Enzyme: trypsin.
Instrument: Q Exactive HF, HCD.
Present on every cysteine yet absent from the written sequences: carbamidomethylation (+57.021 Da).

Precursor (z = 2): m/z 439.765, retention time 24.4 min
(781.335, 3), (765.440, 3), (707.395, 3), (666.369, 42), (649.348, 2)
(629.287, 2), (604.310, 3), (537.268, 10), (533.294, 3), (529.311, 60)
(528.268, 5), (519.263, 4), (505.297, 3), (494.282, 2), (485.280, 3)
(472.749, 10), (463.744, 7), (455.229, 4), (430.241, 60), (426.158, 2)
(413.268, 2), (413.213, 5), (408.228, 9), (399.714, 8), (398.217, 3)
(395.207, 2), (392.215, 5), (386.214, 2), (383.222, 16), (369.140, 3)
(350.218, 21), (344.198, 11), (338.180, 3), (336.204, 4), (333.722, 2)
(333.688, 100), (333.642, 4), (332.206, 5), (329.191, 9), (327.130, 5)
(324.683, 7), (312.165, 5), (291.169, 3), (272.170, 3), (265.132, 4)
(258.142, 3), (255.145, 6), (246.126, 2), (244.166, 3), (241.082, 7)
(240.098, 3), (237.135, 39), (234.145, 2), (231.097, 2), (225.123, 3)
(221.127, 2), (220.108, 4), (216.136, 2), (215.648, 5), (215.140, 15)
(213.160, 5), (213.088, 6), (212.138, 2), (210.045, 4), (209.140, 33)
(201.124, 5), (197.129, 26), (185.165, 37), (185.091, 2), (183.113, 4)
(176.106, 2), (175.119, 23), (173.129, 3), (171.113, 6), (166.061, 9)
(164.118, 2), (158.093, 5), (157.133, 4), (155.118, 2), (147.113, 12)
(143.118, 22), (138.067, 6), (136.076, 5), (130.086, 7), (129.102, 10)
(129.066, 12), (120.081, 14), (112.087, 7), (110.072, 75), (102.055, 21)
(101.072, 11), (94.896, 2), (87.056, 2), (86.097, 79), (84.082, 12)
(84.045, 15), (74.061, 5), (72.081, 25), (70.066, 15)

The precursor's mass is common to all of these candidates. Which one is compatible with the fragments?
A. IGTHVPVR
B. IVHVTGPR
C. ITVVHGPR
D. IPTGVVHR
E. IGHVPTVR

Option B: IVHVTGPR.

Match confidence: secure, 99%
Marked peaks: 70.066 [imm P]; 72.081 [imm V]; 74.061 [imm T]; 86.097 [imm L/I]; 110.072 [imm H]; 112.087 [imm R-NH3]; 158.093 [y1-NH3]; 173.129 [int(VT-CO)]; 175.119 [y1]; 183.113 [int(VT-H2O)]; 185.165 [a2]; 201.124 [int(VT)]; 209.140 [int(VH-CO)]; 213.160 [b2]; 237.135 [int(VH)]; 255.145 [y2-NH3]; 272.170 [y2]; 312.165 [y3-NH3]; 324.683 [y6-H2O^2+]; 329.191 [y3]; 332.206 [b3-H2O]; 333.688 [y6^2+]; 336.204 [int(VHV)]; 338.180 [int(HVT)]; 350.218 [b3]; 383.222 [y7^2+]; 395.207 [int(HVTG)]; 413.213 [y4-NH3]; 430.241 [y4]; 529.311 [y5]; 649.348 [y6-NH3]; 666.369 [y6]; 765.440 [y7]
Likely co-fragmented peptide: AVTTITGSK (2+, m/z 439.25): 147.113 [y1]; 171.113 [b2]; 234.145 [y2]; 291.169 [y3]; 392.215 [y4]; 505.297 [y5]; 707.395 [y7]